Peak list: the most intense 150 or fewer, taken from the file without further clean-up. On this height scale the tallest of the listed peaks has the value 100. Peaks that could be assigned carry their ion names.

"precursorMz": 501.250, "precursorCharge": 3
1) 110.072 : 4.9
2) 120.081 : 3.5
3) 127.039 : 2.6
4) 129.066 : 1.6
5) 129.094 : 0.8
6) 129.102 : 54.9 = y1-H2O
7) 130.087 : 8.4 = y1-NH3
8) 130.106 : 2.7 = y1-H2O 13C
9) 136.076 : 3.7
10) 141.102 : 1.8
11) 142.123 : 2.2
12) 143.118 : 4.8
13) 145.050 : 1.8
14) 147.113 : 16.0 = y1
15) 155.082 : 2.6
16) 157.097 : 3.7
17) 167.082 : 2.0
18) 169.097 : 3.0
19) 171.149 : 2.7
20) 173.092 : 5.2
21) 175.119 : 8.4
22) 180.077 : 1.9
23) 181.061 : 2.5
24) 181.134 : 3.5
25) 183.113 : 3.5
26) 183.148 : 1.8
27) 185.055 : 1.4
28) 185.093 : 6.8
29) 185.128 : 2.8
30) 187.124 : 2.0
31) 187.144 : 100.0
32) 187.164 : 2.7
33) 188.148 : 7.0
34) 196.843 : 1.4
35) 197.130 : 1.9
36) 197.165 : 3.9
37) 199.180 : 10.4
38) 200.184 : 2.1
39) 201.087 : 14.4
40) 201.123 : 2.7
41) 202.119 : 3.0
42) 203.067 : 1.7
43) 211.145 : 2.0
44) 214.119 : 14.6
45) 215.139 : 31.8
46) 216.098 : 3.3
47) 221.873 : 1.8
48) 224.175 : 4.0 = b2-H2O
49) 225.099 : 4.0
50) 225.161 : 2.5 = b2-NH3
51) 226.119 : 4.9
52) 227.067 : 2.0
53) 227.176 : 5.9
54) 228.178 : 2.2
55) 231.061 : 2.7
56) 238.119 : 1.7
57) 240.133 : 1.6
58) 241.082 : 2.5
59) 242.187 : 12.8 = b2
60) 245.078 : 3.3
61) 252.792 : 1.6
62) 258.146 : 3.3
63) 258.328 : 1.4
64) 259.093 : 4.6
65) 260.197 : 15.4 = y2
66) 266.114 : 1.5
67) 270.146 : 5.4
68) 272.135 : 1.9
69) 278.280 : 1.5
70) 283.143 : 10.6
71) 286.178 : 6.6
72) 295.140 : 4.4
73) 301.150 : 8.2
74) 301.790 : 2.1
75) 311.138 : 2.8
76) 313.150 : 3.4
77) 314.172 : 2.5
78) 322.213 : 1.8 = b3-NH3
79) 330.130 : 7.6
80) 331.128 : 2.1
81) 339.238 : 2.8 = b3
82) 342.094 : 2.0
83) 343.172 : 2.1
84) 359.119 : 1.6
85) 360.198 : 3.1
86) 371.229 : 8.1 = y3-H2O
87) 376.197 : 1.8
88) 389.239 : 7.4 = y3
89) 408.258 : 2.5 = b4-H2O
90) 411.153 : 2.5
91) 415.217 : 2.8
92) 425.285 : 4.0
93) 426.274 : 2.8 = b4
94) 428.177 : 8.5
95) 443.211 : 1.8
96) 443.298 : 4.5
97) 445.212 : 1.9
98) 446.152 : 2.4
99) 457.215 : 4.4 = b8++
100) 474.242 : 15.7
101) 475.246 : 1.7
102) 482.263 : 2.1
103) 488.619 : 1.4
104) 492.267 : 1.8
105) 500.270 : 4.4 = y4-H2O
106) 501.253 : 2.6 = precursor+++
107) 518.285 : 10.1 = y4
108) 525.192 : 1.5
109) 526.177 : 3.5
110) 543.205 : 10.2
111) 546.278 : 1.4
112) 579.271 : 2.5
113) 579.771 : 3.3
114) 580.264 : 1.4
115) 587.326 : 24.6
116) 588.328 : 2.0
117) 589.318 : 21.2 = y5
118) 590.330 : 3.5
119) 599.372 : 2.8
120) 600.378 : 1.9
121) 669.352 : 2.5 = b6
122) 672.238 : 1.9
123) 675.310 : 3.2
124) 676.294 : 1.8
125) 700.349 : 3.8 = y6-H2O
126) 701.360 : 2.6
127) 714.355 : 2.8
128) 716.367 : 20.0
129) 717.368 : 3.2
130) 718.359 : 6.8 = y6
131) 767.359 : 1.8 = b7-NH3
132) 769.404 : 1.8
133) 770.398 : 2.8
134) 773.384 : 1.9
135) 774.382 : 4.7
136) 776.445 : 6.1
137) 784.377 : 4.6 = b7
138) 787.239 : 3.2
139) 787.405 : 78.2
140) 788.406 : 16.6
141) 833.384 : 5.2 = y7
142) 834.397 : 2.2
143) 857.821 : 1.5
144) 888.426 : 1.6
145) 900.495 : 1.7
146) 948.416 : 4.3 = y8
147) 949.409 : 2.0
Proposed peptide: KLPSQDDEAEELK 99%
Modifications: none | Formula: C63H104N16O26 | Calculated monoisotopic mass: 1500.7308 Da | Share of listed intensity explained: 24% | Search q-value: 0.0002 | Protein: Cyclic nucleotide-gated channel beta-1 (Cngb1, E1AZ71) | Order not shown by the fragments: K1-L2

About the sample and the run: Species in the dataset: Bos taurus and Mus musculus. Experimental condition: material: retina serial section; section number: 1. Digested with trypsin. Instrument: Q Exactive HF, HCD.